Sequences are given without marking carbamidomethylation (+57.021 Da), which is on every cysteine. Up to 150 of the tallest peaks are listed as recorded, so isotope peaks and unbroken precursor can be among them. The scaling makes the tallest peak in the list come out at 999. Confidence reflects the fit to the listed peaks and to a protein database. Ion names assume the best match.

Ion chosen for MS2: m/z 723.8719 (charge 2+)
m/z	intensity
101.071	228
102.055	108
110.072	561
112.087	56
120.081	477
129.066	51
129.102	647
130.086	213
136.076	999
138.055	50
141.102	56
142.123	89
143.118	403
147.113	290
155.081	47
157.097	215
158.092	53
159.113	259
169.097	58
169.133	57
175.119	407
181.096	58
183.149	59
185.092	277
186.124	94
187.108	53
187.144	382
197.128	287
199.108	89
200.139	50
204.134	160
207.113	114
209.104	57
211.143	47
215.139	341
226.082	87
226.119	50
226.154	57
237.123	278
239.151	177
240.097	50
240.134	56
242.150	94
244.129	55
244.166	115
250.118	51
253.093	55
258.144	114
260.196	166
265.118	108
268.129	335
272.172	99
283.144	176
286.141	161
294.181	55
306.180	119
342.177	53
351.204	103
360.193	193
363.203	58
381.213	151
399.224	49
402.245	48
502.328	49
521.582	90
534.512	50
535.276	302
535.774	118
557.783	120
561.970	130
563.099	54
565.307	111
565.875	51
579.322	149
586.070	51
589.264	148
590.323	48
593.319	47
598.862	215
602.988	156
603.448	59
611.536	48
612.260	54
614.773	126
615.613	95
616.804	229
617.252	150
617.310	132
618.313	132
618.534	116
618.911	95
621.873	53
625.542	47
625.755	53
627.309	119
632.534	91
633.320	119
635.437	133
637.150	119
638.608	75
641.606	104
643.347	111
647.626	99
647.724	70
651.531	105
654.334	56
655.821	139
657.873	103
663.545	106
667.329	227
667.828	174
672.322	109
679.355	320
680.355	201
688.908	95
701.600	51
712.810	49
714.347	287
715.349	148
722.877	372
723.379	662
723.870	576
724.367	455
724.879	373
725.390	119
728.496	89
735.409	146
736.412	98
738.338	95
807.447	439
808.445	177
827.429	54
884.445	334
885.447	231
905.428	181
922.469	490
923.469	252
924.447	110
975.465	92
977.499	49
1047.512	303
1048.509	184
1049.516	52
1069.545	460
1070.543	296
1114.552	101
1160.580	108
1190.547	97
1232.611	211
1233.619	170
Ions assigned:
y1+	175.119
y3+	402.245
y4+	565.307
y5+	679.355
y6+	807.447
y7+	922.469
y8+	1069.545
y8++	535.276
y9+	1232.611
y9++	616.804
y10++	667.329
b2+	215.139
y1-NH3+	158.092
b2-H2O+	197.128
b3-H2O+	360.193
a2+	187.144
parent++	723.870
immonium R-NH3	112.087
immonium F	120.081
immonium Y	136.076
y8++ iso1	535.774
y9++ iso1	617.310
y10++ iso1	667.828
y5+ iso1	680.355
parent++ iso1	724.367
y6+ iso1	808.445
y7+ iso1	923.469
y8+ iso1	1070.543
y9+ iso1	1233.619
Top candidate: ITYFDKNYNLR
P(correct): 99%
PTMs: none; Error: -0.7 ppm; Cleavages seen: 9 of 10; Species: Homo sapiens; Observed mass: 1445.729 Da; Order not shown by the fragments: N9-L10

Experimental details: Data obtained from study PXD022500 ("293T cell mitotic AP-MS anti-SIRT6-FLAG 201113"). The biological source of the sample is Homo sapiens. Sample details: strain: HEK293T; material: cells; treatment: paclitaxel (mitotic arrest); time: mitosis; medium: DMEM with 10% fetal bovine serum; extract: anti-FLAG immunoprecipitation, in-gel digest. Digestion protease: trypsin. The measurements used Q Exactive HF as the mass spectrometer and HCD for fragmentation.